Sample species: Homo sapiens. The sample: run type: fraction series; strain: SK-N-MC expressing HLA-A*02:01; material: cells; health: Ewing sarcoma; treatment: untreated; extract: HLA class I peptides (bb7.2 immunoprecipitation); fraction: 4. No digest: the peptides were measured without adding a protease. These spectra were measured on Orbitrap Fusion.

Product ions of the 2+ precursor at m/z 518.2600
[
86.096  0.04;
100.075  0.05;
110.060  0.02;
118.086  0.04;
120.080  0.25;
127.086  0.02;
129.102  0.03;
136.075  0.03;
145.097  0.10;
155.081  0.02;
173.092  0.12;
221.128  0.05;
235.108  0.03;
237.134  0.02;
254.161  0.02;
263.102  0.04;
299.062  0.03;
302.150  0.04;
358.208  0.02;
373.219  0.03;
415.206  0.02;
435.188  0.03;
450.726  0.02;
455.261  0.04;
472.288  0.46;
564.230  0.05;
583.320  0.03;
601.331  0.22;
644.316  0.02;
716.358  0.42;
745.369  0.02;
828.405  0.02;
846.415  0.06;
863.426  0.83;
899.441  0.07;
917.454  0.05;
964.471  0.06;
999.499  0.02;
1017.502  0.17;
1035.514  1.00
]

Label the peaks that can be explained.
y1 +V at 118.086, y4 +PRT at 472.288, y5 +E at 601.331, y6 +D at 716.358, y7 +F at 863.426, y8 +T at 964.471, b2 +AT at 173.092, b4 +FD at 435.188, b5 +E at 564.230, y1-H2O at 100.075, y3-NH3 at 358.208, y4-NH3 at 455.261, y5-H2O at 583.320, b2-H2O at 155.081, b3-H2O at 302.150, a2 at 145.097, prec at 1035.514, FD-CO internal at 235.108, PR internal at 254.161, FD internal at 263.102, imm(F) at 120.080

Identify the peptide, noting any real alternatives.
ATFDEPRTV [almost certain]

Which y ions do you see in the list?
y1, y4, y5, y6, y7 and y8.

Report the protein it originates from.
Pannexin-2 (PANX2, Q96RD6), residues 663 to 671.

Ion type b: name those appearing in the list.
b2, b4 and b5.

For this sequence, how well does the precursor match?
Since the calculated m/z is 518.2589, the error works out to +2.1 ppm.